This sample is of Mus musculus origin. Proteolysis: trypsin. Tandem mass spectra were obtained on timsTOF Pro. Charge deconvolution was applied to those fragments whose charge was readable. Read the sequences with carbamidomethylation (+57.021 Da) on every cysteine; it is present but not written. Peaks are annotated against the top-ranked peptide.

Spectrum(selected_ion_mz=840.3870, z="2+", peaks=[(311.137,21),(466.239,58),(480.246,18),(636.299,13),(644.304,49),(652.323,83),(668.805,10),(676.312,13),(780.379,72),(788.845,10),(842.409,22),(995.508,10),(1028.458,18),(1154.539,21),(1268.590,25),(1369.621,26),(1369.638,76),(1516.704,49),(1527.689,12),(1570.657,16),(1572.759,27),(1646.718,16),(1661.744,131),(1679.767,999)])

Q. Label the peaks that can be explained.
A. [(311.14, "b_2"), (466.24, "y_3"), (652.32, "y_4"), (676.31, "y_9-H2O++"), (780.38, "y_5"), (1028.46, "b_7"), (1154.54, "y_7"), (1268.59, "y_8"), (1369.64, "y_9"), (1516.70, "y_10"), (1679.77, "parent")]

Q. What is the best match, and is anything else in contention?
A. YFTNCK[hydroxyisobutyryl]QWYQR
Chance of being right: 90%